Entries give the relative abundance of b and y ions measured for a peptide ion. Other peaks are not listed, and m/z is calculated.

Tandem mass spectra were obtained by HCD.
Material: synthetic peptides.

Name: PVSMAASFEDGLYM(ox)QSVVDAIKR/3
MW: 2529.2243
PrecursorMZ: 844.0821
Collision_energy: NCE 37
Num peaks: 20
175.119 72 y1
197.128 70 b2
284.160 76 b3
303.214 25 y2
415.201 17 b4
416.298 11 y3
486.238 17 b5
487.335 100 y4
557.275 19 b6
602.362 43 y5
644.307 12 b7
663.348 5 y11 2+
701.430 55 y6
800.499 38 y7
887.531 63 y8
1015.589 52 y9
1092.467 10 b11
1162.625 9 y10
1325.688 11 y11
1495.794 5 y13

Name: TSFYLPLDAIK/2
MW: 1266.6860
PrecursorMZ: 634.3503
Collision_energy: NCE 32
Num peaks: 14
147.113 7 y1
189.087 17 b2
260.197 4 y2
328.703 5 y6 2+
331.234 5 y3
336.155 14 b3
446.261 6 y4
499.219 4 b4
559.345 1 y5
656.398 100 y6
769.482 51 y7
932.545 44 y8
1079.614 22 y9
1166.646 1 y10

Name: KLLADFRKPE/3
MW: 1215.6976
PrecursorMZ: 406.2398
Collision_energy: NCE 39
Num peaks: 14
148.060 11 y1
242.186 5 b2
245.113 57 y2
338.692 77 y5 2+
355.270 5 b3
373.208 12 y3
396.206 9 y6 2+
431.725 21 y7 2+
488.267 9 y8 2+
529.309 15 y4
676.378 100 y5
791.405 40 y6
862.442 71 y7
975.526 15 y8

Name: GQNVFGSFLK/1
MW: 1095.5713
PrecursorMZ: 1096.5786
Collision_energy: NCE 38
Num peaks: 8
147.113 20 y1
186.087 100 b2
260.197 24 y2
300.130 81 b3
399.199 22 b4
494.297 17 y4
551.319 25 y5
698.387 13 y6